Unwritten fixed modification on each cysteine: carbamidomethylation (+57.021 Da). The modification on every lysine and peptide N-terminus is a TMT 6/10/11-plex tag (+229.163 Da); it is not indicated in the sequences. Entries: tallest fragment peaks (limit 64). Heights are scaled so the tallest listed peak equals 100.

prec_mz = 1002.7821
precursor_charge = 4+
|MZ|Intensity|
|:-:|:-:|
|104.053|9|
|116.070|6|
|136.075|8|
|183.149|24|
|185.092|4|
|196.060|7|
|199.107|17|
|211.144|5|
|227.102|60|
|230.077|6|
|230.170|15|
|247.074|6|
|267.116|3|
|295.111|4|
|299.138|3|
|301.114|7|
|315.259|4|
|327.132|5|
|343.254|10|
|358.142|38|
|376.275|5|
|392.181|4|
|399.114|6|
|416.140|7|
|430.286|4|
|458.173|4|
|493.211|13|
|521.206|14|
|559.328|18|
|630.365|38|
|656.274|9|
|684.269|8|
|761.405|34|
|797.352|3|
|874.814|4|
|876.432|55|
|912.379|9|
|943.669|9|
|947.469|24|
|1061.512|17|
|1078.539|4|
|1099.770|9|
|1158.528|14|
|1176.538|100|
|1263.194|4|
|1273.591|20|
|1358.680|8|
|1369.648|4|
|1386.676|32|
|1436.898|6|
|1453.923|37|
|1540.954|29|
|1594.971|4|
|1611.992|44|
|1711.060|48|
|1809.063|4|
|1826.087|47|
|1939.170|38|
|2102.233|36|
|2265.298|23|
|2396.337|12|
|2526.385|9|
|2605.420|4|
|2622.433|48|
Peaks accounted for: 376.275 (y1 +K), 943.669 (y4 +PIK), 1099.770 (y5 +R), 1453.923 (y9), 1540.954 (y10 +S), 1611.992 (y11 +A), 1711.060 (y12 +V), 1826.087 (y13 +D), 1939.170 (y14 +L), 2102.233 (y15 +Y), 2265.298 (y16 +Y), 2396.337 (y17 +M), 1263.194 (y18²⁺ +E), 2622.433 (y19 +P), 874.814 (y19³⁺), 343.254 (b1 +I), 430.286 (b2 +S), 559.328 (b3 +E), 630.365 (b4 +A), 761.405 (b5 +M), 876.432 (b6 +D), 947.469 (b7 +A), 1061.512 (b8 +N), 1176.538 (b9 +D), 1273.591 (b10 +P), 1386.676 (b11 +I), 1436.898 (y9-NH3), 1594.971 (y11-NH3), 1809.063 (y13-NH3), 2605.420 (y19-NH3), 1158.528 (b9-H2O), 1369.648 (b11-NH3), 315.259 (a1), 1358.680 (a11), 183.149 (internal-PI-CO), 185.092 (internal-SP), 199.107 (internal-PE-CO), 211.144 (internal-PI), 227.102 (internal-PE), 230.077 (internal-ND), 247.074 (internal-MD), 267.116 (internal-MY-CO), 295.111 (internal-MY), 299.138 (internal-YY-CO), 301.114 (internal-DAN), 327.132 (internal-YY), 358.142 (internal-PEM), 392.181 (internal-YLD), 416.140 (internal-DAND), 458.173 (internal-MYY), 521.206 (internal-PEMY), 684.269 (internal-PEMYY), 797.352 (internal-PEMYYL), 104.053 (immonium M), 136.075 (immonium Y), 230.170 (tag ion)
Rank 1: ISEAMDANDPIPEMYYLDVASPGAERPIKK, firm
PTMs: only the fixed ones
Formula: C170[13C]12H290N39[15N]3O54S2
Theoretical neutral mass: 4007.0993 Da
Mass error: +0.0 ppm
Matched intensity: 94%
Cleavages seen: 24 of 29
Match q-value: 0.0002
Measured neutral mass: 4007.099 Da

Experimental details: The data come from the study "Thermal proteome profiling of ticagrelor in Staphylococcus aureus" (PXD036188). Sample species: Staphylococcus aureus. Sample details: tmt mix: ticagrelor doses and temperatures (2D thermal proteome profiling). Proteins were digested with trypsin. Tandem mass spectra were obtained on Q Exactive.